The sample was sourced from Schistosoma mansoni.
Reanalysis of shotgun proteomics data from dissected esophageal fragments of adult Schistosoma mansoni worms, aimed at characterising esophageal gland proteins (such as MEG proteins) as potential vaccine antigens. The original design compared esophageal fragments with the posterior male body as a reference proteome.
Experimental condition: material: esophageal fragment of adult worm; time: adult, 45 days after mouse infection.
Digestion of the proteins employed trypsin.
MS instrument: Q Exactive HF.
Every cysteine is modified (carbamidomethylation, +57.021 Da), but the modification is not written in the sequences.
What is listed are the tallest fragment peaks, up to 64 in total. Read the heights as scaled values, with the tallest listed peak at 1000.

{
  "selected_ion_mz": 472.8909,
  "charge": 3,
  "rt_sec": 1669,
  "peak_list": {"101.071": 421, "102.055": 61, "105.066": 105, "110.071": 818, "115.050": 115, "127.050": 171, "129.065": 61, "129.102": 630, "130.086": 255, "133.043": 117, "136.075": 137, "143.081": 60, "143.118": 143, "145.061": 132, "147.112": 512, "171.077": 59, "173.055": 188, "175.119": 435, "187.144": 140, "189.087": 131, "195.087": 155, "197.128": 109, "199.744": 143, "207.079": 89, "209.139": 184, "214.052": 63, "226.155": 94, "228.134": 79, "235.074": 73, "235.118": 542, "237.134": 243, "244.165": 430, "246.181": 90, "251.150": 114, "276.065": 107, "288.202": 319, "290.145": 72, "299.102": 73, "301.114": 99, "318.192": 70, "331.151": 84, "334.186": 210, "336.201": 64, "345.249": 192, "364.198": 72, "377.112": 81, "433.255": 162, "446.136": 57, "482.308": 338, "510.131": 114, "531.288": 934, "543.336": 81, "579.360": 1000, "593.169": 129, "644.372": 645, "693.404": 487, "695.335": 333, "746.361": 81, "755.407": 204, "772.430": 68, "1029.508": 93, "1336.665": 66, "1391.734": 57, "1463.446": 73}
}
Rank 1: M(ox)SCDTINPHVVK, probability 99%
Molecular formula: C58H97N17O20S2; Theoretical neutral mass: 1415.6537 Da; Precursor mass error: -2.0 ppm; Intensity explained: 41%; Cleavages seen: 8 of 11; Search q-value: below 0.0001
Interpreted peaks: y1 at 147.112; y2 at 246.181; y3 at 345.249; y4 at 482.308; y5 at 579.360; y6 at 693.404; b2 at 235.074; b4 at 510.131; y1-H2O at 129.102; y1-NH3 at 130.086; b2-CH4SO at 171.077; b4-CH4SO at 446.136; b5-H2O at 593.169; a2 at 207.079; internal PHV at 334.186; internal HVV at 336.201; internal CDT at 377.112; internal PHVV at 433.255; imm. H at 110.071; imm. C(cam) at 133.043
Further peaks fit a co-eluting peptide: GDQINEIR (2+, m/z 472.74): b2 at 173.055; y1 at 175.119; y2 at 288.202; b3 at 301.114; y4 at 531.288; y5 at 644.372; y6 at 772.430